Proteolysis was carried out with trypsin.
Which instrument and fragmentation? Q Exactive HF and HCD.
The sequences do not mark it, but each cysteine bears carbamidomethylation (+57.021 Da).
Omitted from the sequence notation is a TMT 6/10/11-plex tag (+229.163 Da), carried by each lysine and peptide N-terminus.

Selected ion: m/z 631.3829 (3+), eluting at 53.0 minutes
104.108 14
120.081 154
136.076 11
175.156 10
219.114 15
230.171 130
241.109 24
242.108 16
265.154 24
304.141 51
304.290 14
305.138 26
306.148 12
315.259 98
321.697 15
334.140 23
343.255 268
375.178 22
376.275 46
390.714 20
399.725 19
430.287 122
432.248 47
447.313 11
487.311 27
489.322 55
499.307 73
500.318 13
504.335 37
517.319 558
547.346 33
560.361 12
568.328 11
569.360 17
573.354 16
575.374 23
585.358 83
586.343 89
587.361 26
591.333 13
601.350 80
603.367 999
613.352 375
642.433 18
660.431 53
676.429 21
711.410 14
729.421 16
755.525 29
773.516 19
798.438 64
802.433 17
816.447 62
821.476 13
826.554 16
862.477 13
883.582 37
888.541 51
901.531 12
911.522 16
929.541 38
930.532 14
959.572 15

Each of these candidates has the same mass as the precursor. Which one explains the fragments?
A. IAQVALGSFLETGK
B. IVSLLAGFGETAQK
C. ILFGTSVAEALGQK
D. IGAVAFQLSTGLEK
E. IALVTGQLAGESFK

(B)

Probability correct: 98%
Peak assignments:
- b1, 343.255
- F immonium, 120.081
- whole tag, 230.171
- a1, 315.259
- y1, 376.275
- y2, 504.335
- b7, 883.582
- b5, 755.525
- y2-NH3, 487.311
- y3, 575.374
- y4, 676.429
- b4, 642.433
- b6, 826.554
- y6, 862.477